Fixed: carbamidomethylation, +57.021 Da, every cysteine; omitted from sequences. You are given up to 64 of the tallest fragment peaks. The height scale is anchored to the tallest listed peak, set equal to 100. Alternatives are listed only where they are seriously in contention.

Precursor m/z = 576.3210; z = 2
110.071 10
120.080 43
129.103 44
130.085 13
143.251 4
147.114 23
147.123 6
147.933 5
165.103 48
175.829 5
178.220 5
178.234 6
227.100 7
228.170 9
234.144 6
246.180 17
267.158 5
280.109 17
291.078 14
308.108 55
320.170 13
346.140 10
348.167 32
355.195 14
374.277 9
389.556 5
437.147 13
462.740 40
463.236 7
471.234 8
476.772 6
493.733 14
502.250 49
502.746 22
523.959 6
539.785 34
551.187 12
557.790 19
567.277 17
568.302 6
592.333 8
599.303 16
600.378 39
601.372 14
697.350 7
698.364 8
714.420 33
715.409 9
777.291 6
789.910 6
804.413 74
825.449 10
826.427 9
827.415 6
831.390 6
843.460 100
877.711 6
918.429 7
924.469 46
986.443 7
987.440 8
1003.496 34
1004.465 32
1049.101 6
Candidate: VKPEVPPEEK (very high)
Monoisotopic mass: 1150.6234 Da
Intensity explained: 22%
Order not fixed by the main ion series: V1-K2, P7-E9
Peak assignments: 147.114 is y1 +K | 502.250 is y4 +PEE | 599.303 is y5 +P | 698.364 is y6 +V | 827.415 is y7 +E | 924.469 is y8 +P | 462.740 is y8++ | 228.170 is b2 +VK | 129.103 is y1-H2O | 130.085 is y1-NH3

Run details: Cleavage enzyme: trypsin. For these measurements the instrument was Orbitrap Fusion Lumos and fragmentation was done by HCD.